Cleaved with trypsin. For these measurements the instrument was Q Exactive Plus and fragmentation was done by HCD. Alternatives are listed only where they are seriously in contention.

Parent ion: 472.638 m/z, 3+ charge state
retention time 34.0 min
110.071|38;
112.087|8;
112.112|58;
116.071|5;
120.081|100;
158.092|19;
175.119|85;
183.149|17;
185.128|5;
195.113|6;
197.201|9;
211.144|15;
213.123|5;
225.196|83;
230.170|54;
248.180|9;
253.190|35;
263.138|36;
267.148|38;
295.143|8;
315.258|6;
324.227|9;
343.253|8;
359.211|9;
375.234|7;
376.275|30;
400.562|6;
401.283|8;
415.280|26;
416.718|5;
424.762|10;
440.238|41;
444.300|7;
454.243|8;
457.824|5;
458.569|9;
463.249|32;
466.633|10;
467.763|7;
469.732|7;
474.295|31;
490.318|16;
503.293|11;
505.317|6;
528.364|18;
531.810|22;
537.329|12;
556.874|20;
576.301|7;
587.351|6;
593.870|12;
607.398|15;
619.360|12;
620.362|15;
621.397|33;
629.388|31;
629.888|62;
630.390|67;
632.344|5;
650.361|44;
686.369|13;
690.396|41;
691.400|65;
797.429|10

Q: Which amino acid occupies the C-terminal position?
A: It is arginine (R).

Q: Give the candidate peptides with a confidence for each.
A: {"[+229.1629]-IK[+229.1629]EILGER": "high"}

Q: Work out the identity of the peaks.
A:
  175.12 y1
  230.17 cleaved tag
  621.40 b7^2
  415.28 b3^2
  556.87 b6^2
  158.09 y1-NH3
  528.36 b5^2
  537.33 y7^2
  466.63 precursor-H2O^3
  343.25 b1
  112.09 immonium R-NH3
  587.35 y5
  315.26 a1

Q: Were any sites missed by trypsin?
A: missed=1; after K2.

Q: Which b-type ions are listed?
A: b1, b3, b5, b6 and b7.